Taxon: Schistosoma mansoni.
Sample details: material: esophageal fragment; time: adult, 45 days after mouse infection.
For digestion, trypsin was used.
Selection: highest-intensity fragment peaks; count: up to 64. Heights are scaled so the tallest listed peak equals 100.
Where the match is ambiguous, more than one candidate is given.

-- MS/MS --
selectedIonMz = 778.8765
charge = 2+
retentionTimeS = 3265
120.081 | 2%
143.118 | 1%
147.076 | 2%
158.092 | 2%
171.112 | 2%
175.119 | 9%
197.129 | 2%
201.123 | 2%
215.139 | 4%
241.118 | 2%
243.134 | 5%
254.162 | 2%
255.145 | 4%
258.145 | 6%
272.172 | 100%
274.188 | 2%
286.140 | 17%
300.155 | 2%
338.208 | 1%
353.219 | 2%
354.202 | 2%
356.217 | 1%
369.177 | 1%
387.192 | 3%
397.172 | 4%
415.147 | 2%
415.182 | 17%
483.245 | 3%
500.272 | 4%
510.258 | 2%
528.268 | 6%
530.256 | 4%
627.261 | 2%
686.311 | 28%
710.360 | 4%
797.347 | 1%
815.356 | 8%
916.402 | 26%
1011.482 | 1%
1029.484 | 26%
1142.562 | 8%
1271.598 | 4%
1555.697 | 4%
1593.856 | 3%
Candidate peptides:
#1 DGIEILTEPSDDPR [very high]
PTMs: none
Elemental formula: C65H105N17O27
Monoisotopic mass: 1555.7366 Da
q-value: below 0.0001
From protein: Titin (A0A5K4F423)
Taxon: Schistosoma mansoni
Stretches of unproven order: D1-I3, P9-D12
Labelled peaks: 175.119 (y1+), 272.172 (y2+), 686.311 (y6+), 815.356 (y7+), 916.402 (y8+), 1029.484 (y9+), 1142.562 (y10+), 286.140 (b3+), 415.182 (b4+), 528.268 (b5+), 158.092 (y1-NH3+), 254.162 (y2-H2O+), 255.145 (y2-NH3+), 797.347 (y7-H2O+), 1011.482 (y9-H2O+), 397.172 (b4-H2O+), 510.258 (b5-H2O+), 258.145 (a3+), 500.272 (a5+), 143.118 (int(GI-CO)), 171.112 (int(GI)), 197.129 (int(LT-H2O)), 215.139 (int(LT)), 243.134 (int(IE)), 300.155 (int(GIE)), 338.208 (int(IEI-H2O)), 356.217 (int(IEI)), 415.147 (int(PSDD))